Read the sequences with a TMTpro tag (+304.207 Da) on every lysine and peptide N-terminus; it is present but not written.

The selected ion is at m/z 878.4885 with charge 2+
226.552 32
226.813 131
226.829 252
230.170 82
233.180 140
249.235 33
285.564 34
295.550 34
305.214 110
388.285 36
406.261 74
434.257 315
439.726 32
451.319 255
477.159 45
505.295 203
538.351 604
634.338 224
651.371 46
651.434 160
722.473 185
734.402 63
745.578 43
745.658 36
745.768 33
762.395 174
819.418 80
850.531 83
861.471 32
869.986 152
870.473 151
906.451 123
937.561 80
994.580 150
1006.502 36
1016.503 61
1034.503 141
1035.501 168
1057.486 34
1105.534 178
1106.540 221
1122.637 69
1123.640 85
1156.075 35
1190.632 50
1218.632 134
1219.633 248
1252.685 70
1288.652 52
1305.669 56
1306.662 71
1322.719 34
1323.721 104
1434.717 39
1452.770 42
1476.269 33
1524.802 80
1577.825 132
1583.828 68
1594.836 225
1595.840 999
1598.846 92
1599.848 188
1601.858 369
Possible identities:
1. EAEQGSQAISK (confidence 0.99)
Modifications: only the fixed ones; Formula: C62[13C]14H128N16[15N]4O26; Calculated mass: 1754.9660 Da; Precursor mass error: -2.0 ppm; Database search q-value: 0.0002; Protein match: Methyl-accepting chemotaxis protein (mcpA, Q6MJE7); Observed mass: 1754.962 Da; Order taken from the database: none
Peak identities: {"305.214": "tag ion", "406.261": "a1", "434.257": "b1", "451.319": "y1", "505.295": "b2", "538.351": "y2", "634.338": "b3", "651.434": "y3", "722.473": "y4", "734.402": "a4", "762.395": "b4", "819.418": "b5", "850.531": "y5", "869.986": "p-NH3^2", "906.451": "b6", "937.561": "y6", "994.580": "y7", "1016.503": "b7-H2O", "1034.503": "b7", "1035.501": "b7 M+1", "1105.534": "b8", "1106.540": "b8 M+1", "1122.637": "y8", "1123.640": "y8 M+1", "1190.632": "a9", "1218.632": "b9", "1288.652": "b10-NH3", "1305.669": "b10", "1306.662": "b10 M+1", "1322.719": "y10"}

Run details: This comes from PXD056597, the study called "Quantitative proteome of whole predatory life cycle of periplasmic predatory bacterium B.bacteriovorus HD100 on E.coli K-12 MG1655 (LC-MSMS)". Biological source: Bdellovibrio bacteriovorus HD100. The sample: strain: HD100 and K-12 MG1655; material: cell pellet; genotype: wild type; medium: Ca/HEPES buffer. Protease used: trypsin. These spectra were measured on Orbitrap Fusion Lumos.